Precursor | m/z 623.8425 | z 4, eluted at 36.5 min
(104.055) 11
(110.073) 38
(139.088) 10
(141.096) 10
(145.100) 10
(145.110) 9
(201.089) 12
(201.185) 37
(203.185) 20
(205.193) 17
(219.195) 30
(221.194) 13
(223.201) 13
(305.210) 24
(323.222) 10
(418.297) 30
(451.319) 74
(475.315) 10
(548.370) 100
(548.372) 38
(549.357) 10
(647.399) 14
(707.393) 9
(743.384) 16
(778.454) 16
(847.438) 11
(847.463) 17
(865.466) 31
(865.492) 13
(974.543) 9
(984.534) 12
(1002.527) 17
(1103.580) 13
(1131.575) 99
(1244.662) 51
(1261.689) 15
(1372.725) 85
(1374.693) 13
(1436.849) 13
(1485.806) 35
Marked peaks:
mz,ion
451.319,y1+
548.370,y2+
418.297,b1+
475.315,b2+
647.399,b4+
778.454,b5+
865.466,b6+
1002.527,b7+
1131.575,b8+
1244.662,b9+
1372.725,b10+
1485.806,b11+
847.463,b6-H2O+
984.534,b7-H2O+
974.543,a7+
1103.580,a8+
201.089,internal AE
104.055,immonium M
110.073,immonium H
305.210,intact tag
Peptide matches: {"(itraq8)-LGTAMSHEIQLMAEGAPK(itraq8)": "99%"}
Calculated monoisotopic mass: 2491.3388 Da; Precursor mass error: +0.8 ppm; Backbone bonds with an ion: 12 of 17; From protein: L1 cell adhesion molecule (L1CAM, A0ABI7VRW1); Taxon: Felis catus; Observed mass: 2491.341 Da; Order taken from the database: T3-A4, M12-A16

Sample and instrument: The biological source of the sample is Felis catus. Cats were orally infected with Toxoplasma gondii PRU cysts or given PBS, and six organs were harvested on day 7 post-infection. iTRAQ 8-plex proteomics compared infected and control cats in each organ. Conditions of this sample: time: 7 days post-infection. The digestion used trypsin. Tandem mass spectra were obtained on TripleTOF 5600.